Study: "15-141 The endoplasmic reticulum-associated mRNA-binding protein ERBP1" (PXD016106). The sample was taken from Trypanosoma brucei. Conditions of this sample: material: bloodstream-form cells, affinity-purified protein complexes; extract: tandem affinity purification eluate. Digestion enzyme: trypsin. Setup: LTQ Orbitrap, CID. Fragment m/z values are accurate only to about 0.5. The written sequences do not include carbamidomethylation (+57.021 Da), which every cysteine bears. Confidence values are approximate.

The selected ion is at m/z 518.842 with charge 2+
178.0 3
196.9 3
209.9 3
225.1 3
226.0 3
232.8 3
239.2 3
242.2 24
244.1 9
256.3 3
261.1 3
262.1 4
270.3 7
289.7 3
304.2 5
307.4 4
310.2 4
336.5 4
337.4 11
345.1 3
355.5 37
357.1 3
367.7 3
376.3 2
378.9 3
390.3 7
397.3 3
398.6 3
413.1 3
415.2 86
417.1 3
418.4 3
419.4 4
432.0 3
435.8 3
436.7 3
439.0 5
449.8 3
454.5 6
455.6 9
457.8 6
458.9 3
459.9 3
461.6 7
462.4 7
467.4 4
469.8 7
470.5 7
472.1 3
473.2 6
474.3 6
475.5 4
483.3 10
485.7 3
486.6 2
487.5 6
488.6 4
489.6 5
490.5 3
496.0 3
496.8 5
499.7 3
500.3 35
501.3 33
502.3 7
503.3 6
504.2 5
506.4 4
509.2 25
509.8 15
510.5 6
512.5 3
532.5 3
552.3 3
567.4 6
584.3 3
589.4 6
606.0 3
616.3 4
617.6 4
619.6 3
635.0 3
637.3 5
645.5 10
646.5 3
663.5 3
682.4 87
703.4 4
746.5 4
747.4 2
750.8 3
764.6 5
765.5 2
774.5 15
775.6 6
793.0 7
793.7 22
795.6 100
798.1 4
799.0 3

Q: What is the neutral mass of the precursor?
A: The value is 1035.669 Da, the product of (m/z − 1.00728) and 2.

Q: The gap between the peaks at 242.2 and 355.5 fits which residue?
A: The gap equals 113.3 and corresponds to leucine or isoleucine (L/I), which has a residue mass of 113.1.

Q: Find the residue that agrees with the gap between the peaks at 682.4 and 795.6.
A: It works out to 113.2, which fits leucine or isoleucine (L/I) (residue mass 113.1).

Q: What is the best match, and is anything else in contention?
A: LKIPDLIPK
Match probability: 0.99
Also possible: -

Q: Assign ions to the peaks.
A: 242.2 [b2+] | 244.1 [y2+] | 337.4 [b3-H2O+] | 355.5 [b3+] | 509.8 [prec-H2O++] | 682.4 [y6+] | 793.7 [b7+] | 795.6 [y7+]

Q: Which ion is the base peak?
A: The signal at m/z 795.6 is annotated y7+: the last 7 residues (IPDLIPK), charge 1+.

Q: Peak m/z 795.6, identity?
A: The peak at m/z 795.6 belongs to y7+, i.e. the last 7 residues (IPDLIPK), charge 1+.